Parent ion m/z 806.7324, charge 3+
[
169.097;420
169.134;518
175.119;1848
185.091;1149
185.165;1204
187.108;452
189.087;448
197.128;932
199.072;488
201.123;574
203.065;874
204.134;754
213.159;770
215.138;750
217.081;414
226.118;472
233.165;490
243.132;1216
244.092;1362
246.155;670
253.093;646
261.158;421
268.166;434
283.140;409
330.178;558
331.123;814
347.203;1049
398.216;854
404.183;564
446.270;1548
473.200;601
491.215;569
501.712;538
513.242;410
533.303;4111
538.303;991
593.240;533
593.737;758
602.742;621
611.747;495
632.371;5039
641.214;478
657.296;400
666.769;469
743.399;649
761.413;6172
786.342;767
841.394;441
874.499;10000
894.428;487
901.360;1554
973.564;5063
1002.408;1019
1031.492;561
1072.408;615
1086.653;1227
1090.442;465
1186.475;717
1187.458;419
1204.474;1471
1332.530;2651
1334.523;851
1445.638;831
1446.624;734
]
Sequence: FIHDGSEDTSDQLVLEVSVTAR
Confidence: confident
Chemical formula: C103H164N28O39
Explained intensity: 81%
Bonds covered: 18 of 21
Taxon: Homo sapiens
Peak identities:
[
169.097;420 <int. VS-18>
169.134;518 <unassigned>
175.119;1848 <y1>
185.091;1149 <unassigned>
185.165;1204 <int. LV-28>
187.108;452 <int. VS>
189.087;448 <int. TS>
197.128;932 <unassigned>
199.072;488 <int. SE-18>
201.123;574 <int. VT>
203.065;874 <int. SD>
204.134;754 <unassigned>
213.159;770 <int. LV>
215.138;750 <int. LE-28>
217.081;414 <int. SE>
226.118;472 <unassigned>
233.165;490 <a2>
243.132;1216 <int. LE>
244.092;1362 <int. DQ>
246.155;670 <y2>
253.093;646 <int. HD>
261.158;421 <b2>
268.166;434 <unassigned>
283.140;409 <unassigned>
330.178;558 <y3-17>
331.123;814 <int. SDQ>
347.203;1049 <y3>
398.216;854 <b3>
404.183;564 <unassigned>
446.270;1548 <y4>
473.200;601 <unassigned>
491.215;569 <unassigned>
501.712;538 <b9^2+>
513.242;410 <b4>
533.303;4111 <y5>
538.303;991 <unassigned>
593.240;533 <unassigned>
593.737;758 <b11-18^2+>
602.742;621 <b11^2+>
611.747;495 <unassigned>
632.371;5039 <y6>
641.214;478 <unassigned>
657.296;400 <b6>
666.769;469 <b12^2+>
743.399;649 <y7-18>
761.413;6172 <y7>
786.342;767 <b7>
841.394;441 <unassigned>
874.499;10000 <y8>
894.428;487 <unassigned>
901.360;1554 <b8>
973.564;5063 <y9>
1002.408;1019 <b9>
1031.492;561 <unassigned>
1072.408;615 <unassigned>
1086.653;1227 <y10>
1090.442;465 <unassigned>
1186.475;717 <b11-18>
1187.458;419 <unassigned>
1204.474;1471 <b11>
1332.530;2651 <b12>
1334.523;851 <unassigned>
1445.638;831 <unassigned>
1446.624;734 <unassigned>
]

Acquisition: Sample: Homo sapiens. Recorded for this sample: run type: fraction series; strain: 143B osteosarcoma-derived cybrid; genotype: lacking mitochondrial MT-CO2 (Cox2); extract: blue-native gel slice, in-gel tryptic digest; fraction: 37. Proteins were cut into peptides with trypsin. Fragmentation: HCD; instrument: Q Exactive.